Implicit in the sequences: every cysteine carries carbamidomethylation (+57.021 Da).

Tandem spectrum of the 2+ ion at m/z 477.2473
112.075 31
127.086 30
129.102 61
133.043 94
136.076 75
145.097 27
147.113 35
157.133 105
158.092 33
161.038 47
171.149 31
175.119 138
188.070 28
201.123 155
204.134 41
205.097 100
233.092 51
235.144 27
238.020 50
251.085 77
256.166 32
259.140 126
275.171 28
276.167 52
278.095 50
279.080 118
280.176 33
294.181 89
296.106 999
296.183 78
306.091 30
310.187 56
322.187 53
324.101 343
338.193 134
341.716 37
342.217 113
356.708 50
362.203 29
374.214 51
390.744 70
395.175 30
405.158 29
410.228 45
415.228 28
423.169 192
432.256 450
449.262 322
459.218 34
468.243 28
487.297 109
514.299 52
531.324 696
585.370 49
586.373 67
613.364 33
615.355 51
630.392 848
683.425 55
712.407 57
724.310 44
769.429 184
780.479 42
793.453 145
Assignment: CYVVGVTR
Conf.: 99%
Also possible: none close
Modifications: only the fixed ones | Calculated monoisotopic mass: 952.4800 Da | Precursor error: +0.0 ppm | Backbone bonds with an ion: 6 of 7 | Protein: Transcription termination/antitermination protein NusA (nusA, P9WIV3) | Location: 165-172 | Protein's organism: Mycobacterium tuberculosis | Precursor neutral mass: 952.480 Da
Labelled peaks:
a1	133.043
immonium Y	136.076
y1-NH3	158.092
y1	175.119
internal VT	201.123
internal VVG	256.166
y2-NH3	259.140
y2	276.167
a2	296.106
b2-H2O	306.091
b2	324.101
a3	395.175
b3-H2O	405.158
y4-NH3	415.228
b3	423.169
y4	432.256
prec-H2O²⁺	468.243
y5-NH3	514.299
y5	531.324
y6-NH3	613.364
y6	630.392
y7	793.453
Likely co-fragmented peptide: ALGPQLAQR (2+), giving y3 374.214, y4 487.297, y5 615.355, y6 712.407, y7 769.429

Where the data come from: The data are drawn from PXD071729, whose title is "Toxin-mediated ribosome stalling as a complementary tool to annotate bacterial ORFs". The biological material was derived from Mycobacterium tuberculosis H37Rv. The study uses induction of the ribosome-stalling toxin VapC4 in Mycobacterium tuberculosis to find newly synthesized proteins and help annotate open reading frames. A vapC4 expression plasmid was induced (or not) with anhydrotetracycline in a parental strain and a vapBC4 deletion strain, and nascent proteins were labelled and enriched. Peptides were produced with trypsin as the protease. Source instrument: Orbitrap Eclipse.